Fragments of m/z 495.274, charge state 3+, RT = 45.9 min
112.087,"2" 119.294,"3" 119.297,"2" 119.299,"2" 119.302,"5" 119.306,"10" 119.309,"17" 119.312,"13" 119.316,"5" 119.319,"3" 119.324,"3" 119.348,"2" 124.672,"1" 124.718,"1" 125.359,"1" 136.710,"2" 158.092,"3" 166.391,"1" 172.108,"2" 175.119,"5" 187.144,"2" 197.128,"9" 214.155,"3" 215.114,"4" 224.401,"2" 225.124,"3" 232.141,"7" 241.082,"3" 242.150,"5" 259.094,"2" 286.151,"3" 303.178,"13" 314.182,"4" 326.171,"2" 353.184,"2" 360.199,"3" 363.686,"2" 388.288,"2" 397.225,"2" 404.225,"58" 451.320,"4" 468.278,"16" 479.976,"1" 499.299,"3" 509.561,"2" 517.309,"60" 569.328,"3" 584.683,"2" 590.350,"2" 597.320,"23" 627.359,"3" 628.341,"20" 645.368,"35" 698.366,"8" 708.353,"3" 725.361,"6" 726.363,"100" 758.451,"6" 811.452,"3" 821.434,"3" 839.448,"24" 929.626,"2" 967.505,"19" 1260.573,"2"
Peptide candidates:
* [TMTpro]-YEELQITAGR (99%)
Modified residues: a TMTpro tag on the N-terminus
Formula: C59[13C]7H107N15[15N]2O21
Share of listed intensity explained: 78%
Bonds covered: 9 of 9
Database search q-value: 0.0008
Precursor neutral mass: 1482.800 Da
Residues whose order the peaks leave open: none
Labelled peaks: 112.087 [immonium R-17]; 158.092 [y1-17]; 175.119 [y1]; 214.155 [int(LQ-28)]; 215.114 [y2-17]; 232.141 [y2]; 241.082 [int(EE-18)]; 242.150 [int(LQ)]; 259.094 [int(EE)]; 286.151 [y3-17]; 303.178 [y3]; 314.182 [y6-18^2]; 404.225 [y4]; 468.278 [b1]; 499.299 [y5-18]; 517.309 [y5]; 569.328 [a2]; 597.320 [b2]; 627.359 [y6-18]; 628.341 [y6-17]; 645.368 [y6]; 698.366 [a3]; 708.353 [b3-18]; 726.363 [b3]; 758.451 [y7]; 811.452 [a4]; 821.434 [b4-18]; 839.448 [b4]; 967.505 [b5]

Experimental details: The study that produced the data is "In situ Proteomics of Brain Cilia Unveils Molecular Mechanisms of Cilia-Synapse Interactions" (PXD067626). The sample was prepared from Mus musculus. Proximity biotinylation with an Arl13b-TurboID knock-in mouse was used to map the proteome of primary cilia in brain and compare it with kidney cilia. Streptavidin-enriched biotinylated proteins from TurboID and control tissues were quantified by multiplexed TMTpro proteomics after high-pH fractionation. Experimental condition: extract: streptavidin-enriched biotinylated proteins. Peptides were generated by digestion with trypsin. Fragmentation mode: HCD.